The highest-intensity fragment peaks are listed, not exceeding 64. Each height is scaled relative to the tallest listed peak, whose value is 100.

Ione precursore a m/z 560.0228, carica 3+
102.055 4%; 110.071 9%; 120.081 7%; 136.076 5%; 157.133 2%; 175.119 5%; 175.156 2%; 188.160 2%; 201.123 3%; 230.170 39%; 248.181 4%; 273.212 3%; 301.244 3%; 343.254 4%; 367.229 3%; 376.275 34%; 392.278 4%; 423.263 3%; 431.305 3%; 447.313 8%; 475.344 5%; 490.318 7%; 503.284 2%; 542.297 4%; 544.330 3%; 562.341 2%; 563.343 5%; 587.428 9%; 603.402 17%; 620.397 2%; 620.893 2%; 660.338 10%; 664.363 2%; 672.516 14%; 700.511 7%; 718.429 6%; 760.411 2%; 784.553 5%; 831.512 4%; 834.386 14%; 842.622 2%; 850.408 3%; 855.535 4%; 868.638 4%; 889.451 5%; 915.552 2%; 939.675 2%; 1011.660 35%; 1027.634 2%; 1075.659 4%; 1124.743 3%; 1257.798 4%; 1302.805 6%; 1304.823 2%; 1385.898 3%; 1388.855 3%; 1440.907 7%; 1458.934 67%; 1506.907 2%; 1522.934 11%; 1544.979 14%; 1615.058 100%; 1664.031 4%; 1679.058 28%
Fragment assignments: 376.275 (y1 +K[TMT6plex]), 490.318 (y2 +N), 603.402 (y3 +L), 718.429 (y4 +D), 831.512 (y5 +L), 587.428 (b1 +[TMT6plex]-K[TMT6plex]), 700.511 (b2 +L), 1075.659 (b5 +M[Oxidation]LD), 1027.634 (y7-CH4SO), 1011.660 (b5-CH4SO), 1124.743 (b6-CH4SO), 672.516 (a2), 230.170 (intact tag)
Top candidate: [TMT6plex]-K[TMT6plex]LM[Oxidation]LDLNK[TMT6plex]
Est. probability: 0.99
Mods: a TMT 6/10/11-plex tag on the N-terminus, a TMT 6/10/11-plex tag on K1, oxidation on M3 and a TMT 6/10/11-plex tag on K8; Monoisotopic mass: 1677.0467 Da; Precursor error: -0.1 ppm; Explained intensity: 31%; Protein match: Trifunctional enzyme subunit beta, mitochondrial (HADHB, P55084); Location: 181-188; Taxon: Homo sapiens; Precursor neutral mass: 1677.047 Da; Order not fixed by the main ion series: none

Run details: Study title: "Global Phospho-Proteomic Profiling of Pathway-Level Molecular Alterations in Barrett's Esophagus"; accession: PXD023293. Sample: Homo sapiens. Sample details: material: esophageal biopsy; multiplexed: Barrett's esophagus, paired adjacent normal and non-Barrett's control biopsies. The enzyme used for digestion was trypsin. The mass spectrometer was Q Exactive HF-X. Where isotope peaks gave a fragment's charge, it was converted to its singly charged m/z.